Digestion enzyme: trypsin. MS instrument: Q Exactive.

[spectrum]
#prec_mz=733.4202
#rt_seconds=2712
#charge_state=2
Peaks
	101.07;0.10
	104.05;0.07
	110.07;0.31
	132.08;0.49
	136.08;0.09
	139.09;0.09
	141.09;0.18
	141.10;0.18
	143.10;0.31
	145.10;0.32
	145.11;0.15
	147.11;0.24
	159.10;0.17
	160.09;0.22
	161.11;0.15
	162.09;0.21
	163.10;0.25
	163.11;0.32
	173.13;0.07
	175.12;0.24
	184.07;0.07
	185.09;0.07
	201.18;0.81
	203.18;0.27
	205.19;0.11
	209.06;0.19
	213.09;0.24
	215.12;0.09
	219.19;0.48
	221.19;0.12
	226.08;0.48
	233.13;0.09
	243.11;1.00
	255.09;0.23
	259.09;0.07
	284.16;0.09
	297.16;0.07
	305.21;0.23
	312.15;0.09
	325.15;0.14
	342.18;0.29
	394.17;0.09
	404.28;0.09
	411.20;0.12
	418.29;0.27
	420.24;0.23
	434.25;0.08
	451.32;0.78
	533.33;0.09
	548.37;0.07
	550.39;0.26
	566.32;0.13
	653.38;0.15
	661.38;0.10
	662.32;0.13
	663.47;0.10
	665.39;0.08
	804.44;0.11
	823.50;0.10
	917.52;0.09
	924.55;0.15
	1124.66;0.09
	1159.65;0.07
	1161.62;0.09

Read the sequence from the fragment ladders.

Charge 2+ and m/z 733.4202 put the neutral mass of the precursor at 1464.826 Da.

y series read C-terminus first; origin at water plus a proton (19.018):
y1 451.32: +432.30 = K(+304.21)
y2 550.39: +99.07 = V
y3 663.47: +113.08 = L/I
y4 823.50: +160.03 = C(+57.02)
y5 924.55: +101.05 = T
y7 1124.66: +200.11 = a gap that may be L/I + S, or T + V (this step gives no order)
What remains between the final y ion and the whole peptide (MH+)? 341.17 = an unassigned stretch

b series from the N-terminal end, starting value H+ (1.007):
b2 243.11: +242.10 = a gap that may be N + Q (this step gives no order)
b3 342.18: +99.07 = V

Partial sequence: [gap 242.10]V[gap 200.11]TC(cam)LVK(itraq8). Leu and Ile weigh the same, so both are written L.

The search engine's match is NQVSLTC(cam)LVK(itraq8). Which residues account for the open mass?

Gap 242.10 -> NQ (242.102)
Gap 200.11 -> SL (200.116)
Peptide mass: 1464.828 Da (calculated).

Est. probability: 99%
What each peak is: y_1 = 451.32 | y_2 = 550.39 | y_3 = 663.47 | y_4 = 823.50 | y_5 = 924.55 | y_7 = 1124.66 | b_2 = 243.11 | b_3 = 342.18 | b_2-NH3 = 226.08 | b_3-NH3 = 325.15 | b_4-H2O = 411.20 | immonium Q = 101.07